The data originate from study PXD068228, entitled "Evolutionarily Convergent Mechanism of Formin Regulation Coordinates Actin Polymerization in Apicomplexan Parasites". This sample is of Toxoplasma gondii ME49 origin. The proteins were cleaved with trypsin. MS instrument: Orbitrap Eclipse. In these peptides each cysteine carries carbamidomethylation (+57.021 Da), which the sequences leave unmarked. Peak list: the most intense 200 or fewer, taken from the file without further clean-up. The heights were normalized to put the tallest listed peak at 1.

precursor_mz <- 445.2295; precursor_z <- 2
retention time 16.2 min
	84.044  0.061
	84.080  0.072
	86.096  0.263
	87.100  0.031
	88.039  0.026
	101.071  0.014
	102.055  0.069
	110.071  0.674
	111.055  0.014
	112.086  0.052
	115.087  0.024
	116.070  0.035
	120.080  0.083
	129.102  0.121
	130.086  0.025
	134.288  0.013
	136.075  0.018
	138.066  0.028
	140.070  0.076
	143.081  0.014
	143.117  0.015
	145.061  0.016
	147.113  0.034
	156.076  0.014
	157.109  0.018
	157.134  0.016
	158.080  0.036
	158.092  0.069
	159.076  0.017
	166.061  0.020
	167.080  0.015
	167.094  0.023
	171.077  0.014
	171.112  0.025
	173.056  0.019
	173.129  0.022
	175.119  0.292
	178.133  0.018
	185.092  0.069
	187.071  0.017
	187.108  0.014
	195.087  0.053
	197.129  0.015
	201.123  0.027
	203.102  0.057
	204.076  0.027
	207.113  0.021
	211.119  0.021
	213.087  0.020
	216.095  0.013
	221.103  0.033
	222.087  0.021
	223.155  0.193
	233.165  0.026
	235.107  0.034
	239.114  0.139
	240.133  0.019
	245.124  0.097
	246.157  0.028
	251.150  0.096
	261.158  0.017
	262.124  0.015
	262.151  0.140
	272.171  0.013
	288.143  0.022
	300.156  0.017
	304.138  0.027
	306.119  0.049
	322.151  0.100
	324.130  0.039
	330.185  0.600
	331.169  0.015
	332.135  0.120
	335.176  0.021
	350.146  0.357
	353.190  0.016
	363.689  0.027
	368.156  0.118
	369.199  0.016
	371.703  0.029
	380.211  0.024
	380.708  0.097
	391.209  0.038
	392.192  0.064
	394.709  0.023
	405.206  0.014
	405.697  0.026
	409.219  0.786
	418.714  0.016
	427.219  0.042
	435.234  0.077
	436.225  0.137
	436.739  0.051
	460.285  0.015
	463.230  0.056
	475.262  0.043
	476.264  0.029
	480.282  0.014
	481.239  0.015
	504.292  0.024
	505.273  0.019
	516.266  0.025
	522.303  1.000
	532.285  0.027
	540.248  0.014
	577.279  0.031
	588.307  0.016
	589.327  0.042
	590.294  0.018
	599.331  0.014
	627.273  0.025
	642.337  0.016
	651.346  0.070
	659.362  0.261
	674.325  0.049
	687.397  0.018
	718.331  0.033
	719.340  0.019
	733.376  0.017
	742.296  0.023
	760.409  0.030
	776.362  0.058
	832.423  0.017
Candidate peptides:
  ETHIFSR [very strong]
PTMs: none | Formula: C39H60N12O12 | Intensity explained: 71% | Bonds covered: 6 of 6 | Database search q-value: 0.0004 | Organism: Toxoplasma gondii | Precursor neutral mass: 888.444 Da | Order taken from the database: none
Fragment annotation: [(84.04, "imm E-H2O"), (86.10, "imm L/I"), (87.10, "imm L/I+i"), (102.06, "a1"), (110.07, "imm H"), (112.09, "imm R-NH3"), (120.08, "imm F"), (157.11, "y1-H2O"), (158.09, "y1-NH3"), (175.12, "y1"), (203.10, "a2"), (207.11, "internal-FS-CO"), (211.12, "internal-TH-CO"), (213.09, "b2-H2O"), (221.10, "internal-TH-H2O"), (223.16, "internal-HI-CO"), (233.17, "internal-IF-CO"), (235.11, "internal-FS"), (239.11, "internal-TH"), (245.12, "y2-NH3"), (251.15, "internal-HI"), (261.16, "internal-IF"), (262.15, "y2"), (330.19, "y5^2"), (350.15, "b3-H2O"), (368.16, "b3"), (371.70, "y6-H2O^2"), (380.71, "y6^2"), (391.21, "y3-H2O"), (392.19, "y3-NH3"), (409.22, "y3"), (436.23, "precursor-H2O^2"), (463.23, "b4-H2O"), (481.24, "b4"), (504.29, "y4-H2O"), (505.27, "y4-NH3"), (522.30, "y4"), (642.34, "y5-NH3"), (659.36, "y5"), (760.41, "y6")]